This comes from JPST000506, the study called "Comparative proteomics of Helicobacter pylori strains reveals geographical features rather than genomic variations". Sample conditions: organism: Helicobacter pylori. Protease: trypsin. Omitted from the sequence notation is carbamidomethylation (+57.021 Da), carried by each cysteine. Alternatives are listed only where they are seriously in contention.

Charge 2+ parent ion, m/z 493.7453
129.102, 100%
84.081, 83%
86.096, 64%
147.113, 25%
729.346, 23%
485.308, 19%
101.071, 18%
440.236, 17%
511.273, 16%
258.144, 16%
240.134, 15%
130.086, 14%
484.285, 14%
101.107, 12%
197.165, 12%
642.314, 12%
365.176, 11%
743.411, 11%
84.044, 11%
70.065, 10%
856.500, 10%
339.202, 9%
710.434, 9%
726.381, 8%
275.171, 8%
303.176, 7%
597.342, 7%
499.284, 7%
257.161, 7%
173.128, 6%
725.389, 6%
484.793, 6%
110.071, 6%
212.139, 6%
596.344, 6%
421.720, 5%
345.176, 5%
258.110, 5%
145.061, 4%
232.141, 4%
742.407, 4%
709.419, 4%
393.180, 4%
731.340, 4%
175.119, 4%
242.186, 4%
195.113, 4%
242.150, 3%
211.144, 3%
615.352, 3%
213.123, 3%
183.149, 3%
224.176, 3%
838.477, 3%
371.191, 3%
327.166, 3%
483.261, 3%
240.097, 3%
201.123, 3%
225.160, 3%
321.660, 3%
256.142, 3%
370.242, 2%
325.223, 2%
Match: GSISMAHAGR
Conf.: 50%
Alternative assignments: GSLSMAHAGR 50%
Leucine and isoleucine cannot be told apart here.
Observed mass: 985.476 Da
Peak labels for the first candidate:
| m/z | ion |
|---|---|
| 86.10 | L/I immonium |
| 110.07 | H immonium |
| 145.06 | b2 |
| 175.12 | y1 |
| 232.14 | y2 |
| 240.13 | b3-H2O |
| 256.14 | y5++ |
| 258.14 | b3 |
| 303.18 | y3 |
| 321.66 | y6++ |
| 327.17 | b4-H2O |
| 345.18 | b4 |
| 365.18 | y7++ |
| 421.72 | y8++ |
| 440.24 | y4 |
| 511.27 | y5 |
| 642.31 | y6 |
| 729.35 | y7 |